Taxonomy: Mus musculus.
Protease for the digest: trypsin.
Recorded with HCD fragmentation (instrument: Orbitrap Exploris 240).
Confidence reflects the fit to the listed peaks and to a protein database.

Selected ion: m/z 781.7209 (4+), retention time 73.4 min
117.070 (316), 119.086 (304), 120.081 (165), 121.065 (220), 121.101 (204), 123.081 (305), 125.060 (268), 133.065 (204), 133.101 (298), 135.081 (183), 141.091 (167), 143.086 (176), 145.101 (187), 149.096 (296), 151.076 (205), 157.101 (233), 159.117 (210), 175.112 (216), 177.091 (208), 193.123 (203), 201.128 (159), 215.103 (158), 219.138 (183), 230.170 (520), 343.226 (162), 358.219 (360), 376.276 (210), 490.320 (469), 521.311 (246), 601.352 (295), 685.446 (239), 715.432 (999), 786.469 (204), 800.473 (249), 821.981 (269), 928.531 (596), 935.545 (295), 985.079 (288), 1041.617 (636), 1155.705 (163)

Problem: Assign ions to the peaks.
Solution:
| m/z | ion |
|---|---|
| 376.276 | y1 +K[TMT6plex] |
| 490.320 | y2 +N |
| 715.432 | y4 +PQ |
| 358.219 | y4^2 |
| 786.469 | y5 +A |
| 821.981 | y10^2 |
| 215.103 | b2 +[Acetyl]-AT |
| 685.446 | b4 +LK[TMT6plex] |
| 343.226 | b4^2 |
| 800.473 | b5 +D |
| 928.531 | b6 +Q |
| 1041.617 | b7 +L |
| 521.311 | b7^2 |
| 601.352 | y3-NH3 |
| 230.170 | cleaved tag |

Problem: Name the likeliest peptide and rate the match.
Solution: {"[Acetyl]-ATLK[TMT6plex]DQLIVDLLK[TMT6plex]EEQAPQNK[TMT6plex]": "99%"}

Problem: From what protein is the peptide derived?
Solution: L-lactate dehydrogenase (Ldha, Q3THB4), residues 2 to 22.

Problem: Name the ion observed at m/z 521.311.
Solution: m/z 521.311 is labelled b7^2, which refers to the first 7 residues (ATLKDQL), charge 2+.

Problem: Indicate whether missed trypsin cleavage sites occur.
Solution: Yes, 2: after K4 and K13.